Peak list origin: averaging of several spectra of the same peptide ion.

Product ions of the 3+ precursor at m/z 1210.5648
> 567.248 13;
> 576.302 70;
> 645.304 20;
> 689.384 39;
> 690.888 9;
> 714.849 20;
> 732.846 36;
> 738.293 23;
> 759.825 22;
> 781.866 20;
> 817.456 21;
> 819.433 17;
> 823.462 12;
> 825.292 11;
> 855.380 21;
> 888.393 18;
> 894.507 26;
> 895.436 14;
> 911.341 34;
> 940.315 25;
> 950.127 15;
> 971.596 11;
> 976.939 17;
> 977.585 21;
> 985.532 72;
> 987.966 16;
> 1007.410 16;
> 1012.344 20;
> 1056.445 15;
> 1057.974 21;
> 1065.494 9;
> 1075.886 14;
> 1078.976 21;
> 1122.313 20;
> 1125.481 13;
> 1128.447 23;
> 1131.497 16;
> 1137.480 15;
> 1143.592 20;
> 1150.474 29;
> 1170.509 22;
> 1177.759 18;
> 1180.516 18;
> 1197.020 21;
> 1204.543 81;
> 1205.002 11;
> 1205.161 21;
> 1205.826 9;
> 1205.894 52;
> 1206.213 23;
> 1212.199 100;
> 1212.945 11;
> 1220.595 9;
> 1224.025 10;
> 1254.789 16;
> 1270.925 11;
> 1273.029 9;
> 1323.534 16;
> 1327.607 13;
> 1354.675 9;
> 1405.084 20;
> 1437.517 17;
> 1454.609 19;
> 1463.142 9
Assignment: RPSAPTVIAETDDTANDTNGEDSEGTPAQLTTAQR
Confidence in the match: tentative
Lower-ranked matches: none
Ions assigned: 576.302 y5; 689.384 y6; 817.456 y7; 985.532 y9; 1143.592 y11; 1220.595 b12-18; 976.939 b19-17^2; 1170.509 b23-18^2; 1204.543 prec-18^3

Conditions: This one is from Zea mays. Fragmented using CID.